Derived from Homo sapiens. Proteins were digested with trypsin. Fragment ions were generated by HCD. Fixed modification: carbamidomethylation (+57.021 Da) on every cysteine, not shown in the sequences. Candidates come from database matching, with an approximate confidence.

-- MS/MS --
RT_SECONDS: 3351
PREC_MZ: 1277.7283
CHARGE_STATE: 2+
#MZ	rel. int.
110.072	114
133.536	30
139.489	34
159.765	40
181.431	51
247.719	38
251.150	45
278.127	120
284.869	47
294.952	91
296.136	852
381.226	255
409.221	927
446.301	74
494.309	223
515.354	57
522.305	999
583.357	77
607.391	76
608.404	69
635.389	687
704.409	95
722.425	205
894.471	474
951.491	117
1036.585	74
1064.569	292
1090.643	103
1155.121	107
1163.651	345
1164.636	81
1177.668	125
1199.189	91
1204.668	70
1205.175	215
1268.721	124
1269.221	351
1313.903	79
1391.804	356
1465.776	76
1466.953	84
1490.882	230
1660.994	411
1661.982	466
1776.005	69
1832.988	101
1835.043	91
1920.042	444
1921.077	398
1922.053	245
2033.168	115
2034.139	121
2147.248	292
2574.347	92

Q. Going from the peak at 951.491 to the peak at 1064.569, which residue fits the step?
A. gap=113.078; residue=leucine or isoleucine (L/I); residue mass=113.084

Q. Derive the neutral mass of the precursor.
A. From (m/z − 1.00728) × 2 we get 2553.442 Da.

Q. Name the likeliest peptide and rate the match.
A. {"ASHILISGDGLVTLSGLSHLHSLVK": "very high"}

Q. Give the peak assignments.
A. {"H immonium": 110.072, "int HI": 251.150, "b3-H2O": 278.127, "b3": 296.136, "a4": 381.226, "b4": 409.221, "y4": 446.301, "a5": 494.309, "b5": 522.305, "y5": 583.357, "a6": 607.391, "b6": 635.389, "b7-H2O": 704.409, "b7": 722.425, "b9": 894.471, "b10": 951.491, "a11": 1036.585, "b11": 1064.569, "y10": 1090.643, "b23 2+": 1155.121, "b12": 1163.651, "y11": 1177.668, "b24 2+": 1204.668, "p-H2O 2+": 1268.721, "p-NH3 2+": 1269.221, "y13": 1391.804, "y14": 1490.882, "y16": 1660.994, "y17": 1776.005, "y19": 1920.042, "y20": 2033.168}

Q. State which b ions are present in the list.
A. b3, b4, b5, b6, b7, b9, b10, b11, b12, b23 and b24.